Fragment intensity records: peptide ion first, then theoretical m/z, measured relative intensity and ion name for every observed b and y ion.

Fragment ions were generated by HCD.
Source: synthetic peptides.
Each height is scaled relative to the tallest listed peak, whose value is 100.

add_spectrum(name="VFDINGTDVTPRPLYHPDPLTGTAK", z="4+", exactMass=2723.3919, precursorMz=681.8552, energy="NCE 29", mz=[750.722, 362.171, 826.759, 687.404, 247.144, 712.708, 899.483, 788.417, 450.245, 989.523, 1068.558, 882.476, 147.113, 1125.579, 875.782, 831.952, 932.010, 621.676, 1040.047, 693.701, 836.424, 658.336, 344.205, 660.018, 518.775, 475.255, 218.150, 609.313], y=[100, 80, 65, 55, 54, 48, 40, 36, 25, 23, 23, 21, 20, 19, 18, 16, 13, 11, 10, 10, 9, 9, 8, 7, 7, 6, 4, 4], assignment=["y21^3", "b3", "y23^3", "y7", "b2", "y20^3", "y9", "y22^3", "y9^2", "y18^2", "y20^2", "y16^2", "y1", "y21^2", "y24^3", "y15^2", "y17^2", "y17^3", "y19^2", "y19^3", "b23^3", "b12^2", "y7^2", "y18^3", "y10^2", "b4", "y2", "b16^3"])

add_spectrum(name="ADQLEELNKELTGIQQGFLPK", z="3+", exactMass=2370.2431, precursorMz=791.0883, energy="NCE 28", mz=[244.166, 817.457, 987.562, 1088.610, 428.214, 689.398, 561.340, 357.250, 972.525, 585.786, 1170.564, 315.130, 1201.694, 930.541, 721.362, 786.941, 147.113, 409.232, 1283.648, 642.328, 544.809, 692.851, 1441.717, 1330.737, 799.383, 557.257, 504.318, 1041.521, 934.473, 465.774, 1008.008, 841.933, 187.071, 777.904, 729.919], y=[100, 51, 40, 33, 30, 29, 27, 25, 23, 17, 15, 11, 10, 10, 10, 9, 9, 9, 9, 9, 9, 7, 7, 7, 7, 6, 5, 5, 4, 4, 3, 3, 2, 2, 2], assignment=["y2", "y7", "y9", "y10", "b4", "y6", "y5", "y3", "y17^2", "b10^2", "b10", "b3", "y11", "y8", "b13^2", "y14^2", "y1", "y7^2", "b11", "b11^2", "y10^2", "b12^2", "b13", "y12", "b7", "b5", "y4", "b9", "b17^2", "y8^2", "b18^2", "b15^2", "b2", "b14^2", "y13^2"])

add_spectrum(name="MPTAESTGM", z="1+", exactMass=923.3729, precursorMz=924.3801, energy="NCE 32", mz=[530.228, 330.148, 401.185, 229.101, 617.260, 793.340, 207.080, 308.127, 775.329, 395.159, 595.239, 150.058, 718.308, 524.202], y=[100, 76, 58, 33, 29, 29, 19, 16, 11, 8, 7, 7, 6, 5], assignment=["b5", "b3", "b4", "b2", "b6", "y8", "y2", "y3", "b8", "y4", "y6", "y1", "b7", "y5"])

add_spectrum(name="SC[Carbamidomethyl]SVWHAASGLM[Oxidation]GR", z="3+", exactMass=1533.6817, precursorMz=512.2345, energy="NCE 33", mz=[458.227, 778.388, 644.317, 248.070, 707.350, 551.267, 636.313, 915.447, 549.281, 379.176, 600.801, 724.332, 232.140, 335.102, 175.119, 492.260, 1101.526, 318.660, 414.677, 246.634, 828.346, 899.383, 757.309, 434.170, 275.144, 450.195, 620.250], y=[100, 93, 93, 75, 73, 63, 49, 26, 24, 20, 14, 10, 10, 10, 8, 8, 6, 4, 4, 3, 2, 2, 2, 2, 1, 1, 1], assignment=["y9^2", "y8", "y12^2", "b2", "y7", "y10^2", "y6", "y9", "y5", "y3", "y11^2", "y13^2", "y2", "b3", "y1", "y4", "y10", "y6^2", "b7^2", "y4^2", "b7", "b8", "b6", "b4", "y5^2", "b8^2", "b5"])

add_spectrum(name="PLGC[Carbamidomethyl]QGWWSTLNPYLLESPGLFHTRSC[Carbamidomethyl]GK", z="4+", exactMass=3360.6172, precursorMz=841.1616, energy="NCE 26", mz=[981.499, 794.899, 654.668, 851.441, 1038.520, 738.357, 799.356, 673.835, 630.319, 932.972, 985.435, 692.683, 992.473, 556.255, 211.144, 1400.642, 1072.467, 730.377, 1173.515, 613.276, 1259.631, 147.113, 845.405, 268.166], y=[100, 59, 45, 44, 38, 35, 28, 22, 17, 14, 13, 12, 11, 11, 11, 10, 10, 10, 9, 7, 7, 6, 6, 5], assignment=["y17^2", "y14^2", "y17^3", "y15^2", "y18^2", "y13^2", "b7", "y12^2", "y11^2", "y16^2", "b8", "y18^3", "y8", "b5", "b2", "b12", "b9", "y19^3", "b10", "b6", "y11", "y1", "y7", "b3"])